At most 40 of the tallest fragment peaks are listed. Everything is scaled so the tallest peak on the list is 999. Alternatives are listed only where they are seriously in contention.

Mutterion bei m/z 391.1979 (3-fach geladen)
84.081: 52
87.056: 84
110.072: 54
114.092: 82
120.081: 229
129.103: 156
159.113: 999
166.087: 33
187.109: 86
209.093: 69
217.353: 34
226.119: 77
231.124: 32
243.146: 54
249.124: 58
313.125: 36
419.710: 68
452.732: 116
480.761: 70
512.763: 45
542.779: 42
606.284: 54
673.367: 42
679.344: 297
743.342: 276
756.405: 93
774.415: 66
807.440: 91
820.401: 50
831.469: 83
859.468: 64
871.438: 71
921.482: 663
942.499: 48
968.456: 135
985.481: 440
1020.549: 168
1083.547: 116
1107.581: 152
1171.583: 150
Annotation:
166.087	y_1
313.125	y_2
606.284	y_4
743.342	y_5
871.438	y_6
985.481	y_7
542.779	y_8²⁺
187.109	b_2
859.468	b_7
249.124	y_2-CH4SO
679.344	y_5-CH4SO
807.440	y_6-CH4SO
921.482	y_7-CH4SO
968.456	y_7-NH3
1020.549	y_8-CH4SO
942.499	b_8-CH4SO
159.113	a_2
831.469	a_7
1171.583	p
243.146	int NK
84.081	imm(K-NH3)
87.056	imm(N)
110.072	imm(H)
120.081	imm(F)
Rank 1: SVNKHRHM(+15.99)F 99%
Calculated monoisotopic mass: 1170.5716 Da; Error: +0.2 ppm; Explained intensity: 77%; Bond coverage: 7 of 8; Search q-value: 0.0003; Protein: Phospholipase ABHD3 (ABHD3, Q8WU67); Observed mass: 1170.572 Da; Stretches of unproven order: R6-H7

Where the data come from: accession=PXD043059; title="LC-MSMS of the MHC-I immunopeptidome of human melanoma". Taxon: Homo sapiens. Recorded for this sample: extract: MHC class I immunoprecipitated peptides. No digest: the peptides were measured without adding a protease. The data come from orbitrap.